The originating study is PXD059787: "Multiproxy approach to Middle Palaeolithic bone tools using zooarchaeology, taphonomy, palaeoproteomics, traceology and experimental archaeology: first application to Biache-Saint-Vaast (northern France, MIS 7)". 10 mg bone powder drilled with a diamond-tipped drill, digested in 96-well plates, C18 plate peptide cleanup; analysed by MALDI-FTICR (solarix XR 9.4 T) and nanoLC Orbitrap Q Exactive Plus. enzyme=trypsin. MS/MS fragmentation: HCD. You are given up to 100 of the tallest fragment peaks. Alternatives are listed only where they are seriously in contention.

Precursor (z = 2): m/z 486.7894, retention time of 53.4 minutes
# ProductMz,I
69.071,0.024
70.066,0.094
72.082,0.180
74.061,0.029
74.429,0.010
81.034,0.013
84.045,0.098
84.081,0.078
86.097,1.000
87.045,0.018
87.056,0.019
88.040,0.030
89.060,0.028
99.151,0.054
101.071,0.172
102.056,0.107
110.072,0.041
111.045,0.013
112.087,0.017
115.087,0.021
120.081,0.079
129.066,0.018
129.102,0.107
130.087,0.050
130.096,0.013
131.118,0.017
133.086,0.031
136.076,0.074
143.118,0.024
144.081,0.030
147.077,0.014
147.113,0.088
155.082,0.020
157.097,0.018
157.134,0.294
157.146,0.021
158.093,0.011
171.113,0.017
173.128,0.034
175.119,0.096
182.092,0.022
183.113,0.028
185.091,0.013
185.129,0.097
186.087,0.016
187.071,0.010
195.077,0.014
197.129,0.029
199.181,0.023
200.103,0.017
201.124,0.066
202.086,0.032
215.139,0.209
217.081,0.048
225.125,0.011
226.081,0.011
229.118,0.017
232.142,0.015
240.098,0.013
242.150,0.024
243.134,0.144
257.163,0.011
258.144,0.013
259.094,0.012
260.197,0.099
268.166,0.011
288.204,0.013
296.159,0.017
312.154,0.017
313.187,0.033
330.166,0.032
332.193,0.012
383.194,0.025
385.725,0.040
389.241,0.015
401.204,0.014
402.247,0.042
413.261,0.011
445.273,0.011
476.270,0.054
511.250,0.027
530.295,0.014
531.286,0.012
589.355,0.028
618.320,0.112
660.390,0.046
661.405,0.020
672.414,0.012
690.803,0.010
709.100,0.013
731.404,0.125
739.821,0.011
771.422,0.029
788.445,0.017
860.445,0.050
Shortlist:
* ALQAISELK (99%)
Calculated monoisotopic mass: 971.5651 Da | Precursor error: -0.9 ppm | Share of listed intensity explained: 51% | Cleavages seen: 7 of 8 | Order not shown by the fragments: A1-L2
Peak annotations:
84.05  Imm-E-H2O
84.08  Imm-K-NH3
86.10  Imm-L/I
101.07  Imm-Q
102.06  Imm-E
129.10  y1-H2O
130.09  y1-NH3
147.11  y1
157.13  a2
185.13  b2
260.20  y2
296.16  b3-NH3
312.15  int. ISE-H2O
313.19  b3
330.17  int. ISE
385.73  y7-H2O²⁺
389.24  y3
401.20  int. AISE
476.27  y4
589.36  y5
660.39  y6
771.42  y7-NH3
788.45  y7